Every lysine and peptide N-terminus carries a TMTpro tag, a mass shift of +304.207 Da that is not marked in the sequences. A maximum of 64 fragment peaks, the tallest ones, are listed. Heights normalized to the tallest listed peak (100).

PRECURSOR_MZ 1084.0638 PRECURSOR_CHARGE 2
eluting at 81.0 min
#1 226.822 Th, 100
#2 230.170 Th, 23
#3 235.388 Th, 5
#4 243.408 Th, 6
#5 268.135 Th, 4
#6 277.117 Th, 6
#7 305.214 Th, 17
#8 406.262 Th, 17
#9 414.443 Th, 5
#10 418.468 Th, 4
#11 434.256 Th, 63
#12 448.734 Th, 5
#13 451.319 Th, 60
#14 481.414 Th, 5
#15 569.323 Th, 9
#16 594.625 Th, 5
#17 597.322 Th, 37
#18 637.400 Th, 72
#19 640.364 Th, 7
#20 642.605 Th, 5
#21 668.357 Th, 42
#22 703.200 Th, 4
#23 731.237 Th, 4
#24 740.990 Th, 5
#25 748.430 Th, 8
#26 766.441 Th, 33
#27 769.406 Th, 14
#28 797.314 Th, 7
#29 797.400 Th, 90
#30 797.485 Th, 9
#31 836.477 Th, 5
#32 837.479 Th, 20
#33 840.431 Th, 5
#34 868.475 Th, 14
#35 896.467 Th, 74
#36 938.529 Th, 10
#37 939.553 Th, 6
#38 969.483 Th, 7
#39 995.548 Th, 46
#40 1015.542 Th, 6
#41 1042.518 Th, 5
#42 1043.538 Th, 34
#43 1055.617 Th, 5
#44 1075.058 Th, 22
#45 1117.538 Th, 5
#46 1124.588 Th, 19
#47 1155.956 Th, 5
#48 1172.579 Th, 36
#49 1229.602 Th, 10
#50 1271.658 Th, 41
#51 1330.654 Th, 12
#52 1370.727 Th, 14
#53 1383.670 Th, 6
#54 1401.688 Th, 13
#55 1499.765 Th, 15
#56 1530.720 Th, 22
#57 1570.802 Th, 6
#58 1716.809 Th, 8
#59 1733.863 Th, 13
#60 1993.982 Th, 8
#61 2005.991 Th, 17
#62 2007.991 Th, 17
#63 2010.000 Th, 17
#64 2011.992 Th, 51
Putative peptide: EYAEVFEGTAEWK (0.99)
Theoretical neutral mass: 2166.1130 Da
Intensity explained: 72%
Observed mass: 2166.113 Da
Annotation: [(277.117, "int(FE)"), (305.214, "tag ion"), (406.262, "a1"), (434.256, "b1"), (451.319, "y1"), (569.323, "a2"), (597.322, "b2"), (637.400, "y2"), (640.364, "a3"), (668.357, "b3"), (748.430, "y3-H2O"), (766.441, "y3"), (769.406, "a4"), (797.400, "b4"), (837.479, "y4"), (868.475, "a5"), (896.467, "b5"), (938.529, "y5"), (995.548, "y6"), (1015.542, "a6"), (1043.538, "b6"), (1075.058, "precursor-H2O 2+"), (1124.588, "y7"), (1172.579, "b7"), (1229.602, "b8"), (1271.658, "y8"), (1330.654, "b9"), (1370.727, "y9"), (1383.670, "b10-H2O"), (1401.688, "b10"), (1499.765, "y10"), (1530.720, "b11"), (1570.802, "y11"), (1716.809, "b12"), (1733.863, "y12")]

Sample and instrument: Proteins were proteolysed with trypsin. The peptides were measured on Orbitrap Fusion Lumos.